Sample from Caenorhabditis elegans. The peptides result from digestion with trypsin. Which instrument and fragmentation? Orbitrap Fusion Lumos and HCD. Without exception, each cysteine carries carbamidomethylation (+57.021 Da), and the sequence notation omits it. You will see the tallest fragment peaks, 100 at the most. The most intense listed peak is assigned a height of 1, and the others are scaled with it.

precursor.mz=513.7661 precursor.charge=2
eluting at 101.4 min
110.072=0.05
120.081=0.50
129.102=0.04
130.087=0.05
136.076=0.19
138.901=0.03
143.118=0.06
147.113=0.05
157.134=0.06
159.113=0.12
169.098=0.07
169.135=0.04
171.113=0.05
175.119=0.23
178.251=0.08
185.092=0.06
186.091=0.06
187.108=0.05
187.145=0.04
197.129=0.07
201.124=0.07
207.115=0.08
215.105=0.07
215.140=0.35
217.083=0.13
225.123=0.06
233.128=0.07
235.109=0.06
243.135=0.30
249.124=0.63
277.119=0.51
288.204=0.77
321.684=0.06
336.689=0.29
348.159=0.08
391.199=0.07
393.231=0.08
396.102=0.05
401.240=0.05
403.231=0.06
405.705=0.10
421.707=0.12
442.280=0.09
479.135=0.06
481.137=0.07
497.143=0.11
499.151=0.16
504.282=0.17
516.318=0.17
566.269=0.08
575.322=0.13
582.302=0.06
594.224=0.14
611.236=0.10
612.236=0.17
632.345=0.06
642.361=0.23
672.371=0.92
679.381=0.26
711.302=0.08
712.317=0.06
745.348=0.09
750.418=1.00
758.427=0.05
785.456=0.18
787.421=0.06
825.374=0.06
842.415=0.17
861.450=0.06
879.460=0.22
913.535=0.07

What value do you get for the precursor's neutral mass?
Neutral mass: 1025.518 Da; formula: (m/z − 1.00728) × 2.

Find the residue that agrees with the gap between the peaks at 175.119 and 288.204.
The distance between the peaks is 113.085, which fits the residue mass of leucine or isoleucine (L/I), 113.084.

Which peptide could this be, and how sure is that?
FEAYIDIR
Probability: 99%

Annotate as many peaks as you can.
120.08 [Imm-F], 136.08 [Imm-Y], 175.12 [y1], 207.12 [int AY-CO], 235.11 [int AY], 249.12 [a2], 277.12 [b2], 288.20 [y2], 348.16 [b3], 403.23 [y3], 516.32 [y4], 679.38 [y5], 750.42 [y6], 861.45 [y7-H2O], 879.46 [y7]

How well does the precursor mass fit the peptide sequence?
The expected m/z is 513.7664, making the error -0.5 ppm.

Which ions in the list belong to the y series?
y1, y2, y3, y4, y5, y6 and y7.